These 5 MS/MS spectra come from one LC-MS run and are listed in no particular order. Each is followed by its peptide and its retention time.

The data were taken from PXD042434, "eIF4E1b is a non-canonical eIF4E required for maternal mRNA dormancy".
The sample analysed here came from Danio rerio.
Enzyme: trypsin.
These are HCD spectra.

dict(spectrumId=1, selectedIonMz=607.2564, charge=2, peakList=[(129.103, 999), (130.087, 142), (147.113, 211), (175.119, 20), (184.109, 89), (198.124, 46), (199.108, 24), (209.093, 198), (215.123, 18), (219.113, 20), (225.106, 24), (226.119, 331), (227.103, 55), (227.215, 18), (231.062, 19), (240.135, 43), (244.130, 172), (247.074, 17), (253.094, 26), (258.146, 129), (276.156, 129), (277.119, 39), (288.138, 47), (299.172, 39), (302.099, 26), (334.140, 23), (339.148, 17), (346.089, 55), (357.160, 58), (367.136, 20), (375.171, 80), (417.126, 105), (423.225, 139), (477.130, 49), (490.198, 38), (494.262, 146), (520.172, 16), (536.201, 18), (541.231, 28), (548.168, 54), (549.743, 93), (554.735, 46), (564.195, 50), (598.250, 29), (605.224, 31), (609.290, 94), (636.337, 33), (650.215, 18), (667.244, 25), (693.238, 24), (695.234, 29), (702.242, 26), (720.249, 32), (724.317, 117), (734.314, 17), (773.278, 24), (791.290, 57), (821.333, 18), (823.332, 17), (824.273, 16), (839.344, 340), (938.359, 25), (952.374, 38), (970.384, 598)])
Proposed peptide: DKMDDDAFEK
Confidence in the match: near certain, 99%
Labelled peaks:
147.113	y1
276.156	y2
423.225	y3
494.262	y4
609.290	y5
724.317	y6
839.344	y7
970.384	y8
549.743	y9++
244.130	b2
375.171	b3
490.198	b4
605.224	b5
720.249	b6
791.290	b7
938.359	b8
129.103	y1-H2O
130.087	y1-NH3
258.146	y2-H2O
821.333	y7-H2O
952.374	y8-H2O
541.231	y9-NH3++
226.119	b2-H2O
227.103	b2-NH3
357.160	b3-H2O
702.242	b6-H2O
773.278	b7-H2O
598.250	prec-H2O++
219.113	internal AF
231.062	internal DD
247.074	internal MD
277.119	internal FE
302.099	internal DDA
334.140	internal DAF
346.089	internal DDD
417.126	internal DDDA
477.130	internal MDDD
Recorded at 32.5 min

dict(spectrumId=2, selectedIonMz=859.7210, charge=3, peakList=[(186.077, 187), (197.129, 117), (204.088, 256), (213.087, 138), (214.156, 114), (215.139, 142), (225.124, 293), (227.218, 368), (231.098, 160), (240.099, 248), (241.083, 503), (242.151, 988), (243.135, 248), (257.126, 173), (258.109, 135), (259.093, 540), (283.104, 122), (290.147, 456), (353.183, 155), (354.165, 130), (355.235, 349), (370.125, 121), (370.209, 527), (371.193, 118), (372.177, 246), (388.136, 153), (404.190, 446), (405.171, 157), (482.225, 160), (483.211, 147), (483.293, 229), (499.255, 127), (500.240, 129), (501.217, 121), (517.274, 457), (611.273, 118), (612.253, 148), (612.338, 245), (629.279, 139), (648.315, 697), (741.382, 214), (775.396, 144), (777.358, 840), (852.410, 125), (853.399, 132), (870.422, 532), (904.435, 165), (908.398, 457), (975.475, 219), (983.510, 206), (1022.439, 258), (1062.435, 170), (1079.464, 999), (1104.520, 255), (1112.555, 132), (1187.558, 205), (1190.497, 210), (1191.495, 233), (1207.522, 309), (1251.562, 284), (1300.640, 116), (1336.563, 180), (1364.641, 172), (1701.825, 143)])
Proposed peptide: IQQLEEELEEEQGNMEMLNDR
Confidence in the match: near certain, 99%
Labelled peaks:
290.147	y2
404.190	y3
517.274	y4
648.315	y5
777.358	y6
908.398	y7
1022.439	y8
1079.464	y9
1207.522	y10
1336.563	y11
242.151	b2
370.209	b3
483.293	b4
612.338	b5
741.382	b6
870.422	b7
983.510	b8
1112.555	b9
1062.435	y9-NH3
1190.497	y10-NH3
225.124	b2-NH3
353.183	b3-NH3
852.410	b7-H2O
853.399	b7-NH3
214.156	a2
215.139	internal LE-CO
231.098	internal EE-CO
240.099	internal EQ-H2O
241.083	internal EE-H2O
243.135	internal LE
257.126	internal QQ
258.109	internal EQ
259.093	internal EE
354.165	internal LEE-H2O
370.125	internal EEE-H2O
371.193	internal QLE
372.177	internal LEE
388.136	internal EEE
499.255	internal QQLE
500.240	internal QLEE
501.217	internal LEEE
1191.495	y10-NH3 M+1
Recorded at 101.3 min

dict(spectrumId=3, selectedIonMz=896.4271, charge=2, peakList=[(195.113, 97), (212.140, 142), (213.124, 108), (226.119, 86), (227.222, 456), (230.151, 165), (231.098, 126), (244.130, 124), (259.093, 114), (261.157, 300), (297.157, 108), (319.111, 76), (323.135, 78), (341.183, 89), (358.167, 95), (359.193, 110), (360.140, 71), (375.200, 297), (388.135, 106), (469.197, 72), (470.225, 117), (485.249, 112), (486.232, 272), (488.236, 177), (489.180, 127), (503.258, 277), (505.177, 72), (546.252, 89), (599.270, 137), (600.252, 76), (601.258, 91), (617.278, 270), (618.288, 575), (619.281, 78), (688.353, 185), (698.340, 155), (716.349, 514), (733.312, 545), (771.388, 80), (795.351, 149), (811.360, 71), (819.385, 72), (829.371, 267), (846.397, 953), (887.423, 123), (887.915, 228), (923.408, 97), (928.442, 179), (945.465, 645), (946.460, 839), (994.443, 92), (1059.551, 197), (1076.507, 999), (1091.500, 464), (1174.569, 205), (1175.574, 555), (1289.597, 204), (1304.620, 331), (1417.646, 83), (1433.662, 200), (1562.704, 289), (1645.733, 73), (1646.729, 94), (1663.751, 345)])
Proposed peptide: KTEEEVMVLDDQNNK
Confidence in the match: near certain, 99%
Labelled peaks:
261.157	y2
375.200	y3
503.258	y4
618.288	y5
733.312	y6
846.397	y7
945.465	y8
1076.507	y9
1175.574	y10
1304.620	y11
1433.662	y12
1562.704	y13
1663.751	y14
230.151	b2
359.193	b3
488.236	b4
617.278	b5
716.349	b6
946.460	b8
1059.551	b9
1174.569	b10
1289.597	b11
1417.646	b12
1645.733	b14
244.130	y2-NH3
485.249	y4-H2O
486.232	y4-NH3
601.258	y5-NH3
1646.729	y14-NH3
212.140	b2-H2O
213.124	b2-NH3
341.183	b3-H2O
470.225	b4-H2O
599.270	b5-H2O
600.252	b5-NH3
698.340	b6-H2O
829.371	b7-H2O
928.442	b8-H2O
688.353	a6
887.423	prec-H2O++
887.915	prec-NH3++
231.098	internal TE
259.093	internal EE
360.140	internal TEE
388.135	internal EEE
489.180	internal TEEE
Recorded at 44.7 min

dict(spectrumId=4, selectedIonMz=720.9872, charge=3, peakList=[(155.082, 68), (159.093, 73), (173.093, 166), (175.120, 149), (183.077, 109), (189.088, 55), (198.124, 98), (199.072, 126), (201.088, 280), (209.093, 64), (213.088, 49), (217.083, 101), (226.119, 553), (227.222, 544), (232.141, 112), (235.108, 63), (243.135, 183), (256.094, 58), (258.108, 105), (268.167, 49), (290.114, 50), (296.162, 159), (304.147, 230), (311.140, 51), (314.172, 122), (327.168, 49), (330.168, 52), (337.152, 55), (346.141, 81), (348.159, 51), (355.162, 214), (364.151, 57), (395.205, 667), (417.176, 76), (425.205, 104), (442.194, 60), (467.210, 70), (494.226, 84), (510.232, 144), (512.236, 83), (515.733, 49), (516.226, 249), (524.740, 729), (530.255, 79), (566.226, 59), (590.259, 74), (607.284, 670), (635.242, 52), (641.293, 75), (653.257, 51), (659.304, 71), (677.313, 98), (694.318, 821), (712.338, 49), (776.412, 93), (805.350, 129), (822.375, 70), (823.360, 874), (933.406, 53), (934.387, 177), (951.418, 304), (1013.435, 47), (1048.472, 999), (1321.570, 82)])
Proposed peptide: EALESFYGSEPQESPDYGR
Confidence in the match: near certain, 99%
Labelled peaks:
175.120	y1
232.141	y2
395.205	y3
510.232	y4
607.284	y5
304.147	y5++
694.318	y6
823.360	y7
951.418	y8
1048.472	y9
524.740	y9++
1321.570	y12
201.088	b2
314.172	b3
677.313	b6
590.259	y5-NH3
805.350	y7-H2O
933.406	y8-H2O
934.387	y8-NH3
467.210	y8-H2O++
515.733	y9-H2O++
516.226	y9-NH3++
183.077	b2-H2O
296.162	b3-H2O
425.205	b4-H2O
512.236	b5-H2O
659.304	b6-H2O
822.375	b7-H2O
173.093	a2
189.088	internal ES-CO
198.124	internal PQ-CO
199.072	internal ES-H2O
213.088	internal PD
217.083	internal ES
226.119	internal PQ
235.108	internal SF
243.135	internal LE
258.108	internal QE
311.140	internal FY
330.168	internal LES
337.152	internal EPQ-H2O
346.141	internal ESF-H2O
355.162	internal EPQ
364.151	internal ESF
442.194	internal SEPQ
Recorded at 77.3 min

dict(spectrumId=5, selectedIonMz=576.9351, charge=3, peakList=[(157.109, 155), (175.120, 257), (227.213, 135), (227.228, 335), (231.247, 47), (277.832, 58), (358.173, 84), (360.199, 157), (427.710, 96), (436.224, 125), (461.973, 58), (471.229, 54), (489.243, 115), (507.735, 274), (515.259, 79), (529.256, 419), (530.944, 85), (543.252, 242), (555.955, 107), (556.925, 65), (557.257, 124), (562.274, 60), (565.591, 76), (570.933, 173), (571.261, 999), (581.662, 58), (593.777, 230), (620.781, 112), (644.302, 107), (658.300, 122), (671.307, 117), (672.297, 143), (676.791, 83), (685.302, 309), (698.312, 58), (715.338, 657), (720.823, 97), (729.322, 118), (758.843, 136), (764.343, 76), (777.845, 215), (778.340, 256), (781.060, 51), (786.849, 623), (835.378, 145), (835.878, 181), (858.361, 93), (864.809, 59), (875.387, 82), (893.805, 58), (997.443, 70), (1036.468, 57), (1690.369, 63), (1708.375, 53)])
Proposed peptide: RGAEEEGERPEEANR
Confidence in the match: near certain, 99%
Labelled peaks:
175.120	y1
360.199	y3
489.243	y4
715.338	y6
358.173	y6++
436.224	y7++
529.256	y9++
593.777	y10++
658.300	y11++
786.849	y14++
543.252	b5
672.297	b6
729.322	b7
858.361	b8
507.735	b9++
620.781	b11++
685.302	b12++
720.823	b13++
777.845	b14++
157.109	y1-H2O
471.229	y4-H2O
698.312	y6-NH3
427.710	y7-NH3++
778.340	y14-NH3++
997.443	b9-NH3
676.791	b12-NH3++
515.259	a5
644.302	a6
570.933	prec-H2O+++
571.261	prec-NH3+++
Recorded at 13.5 min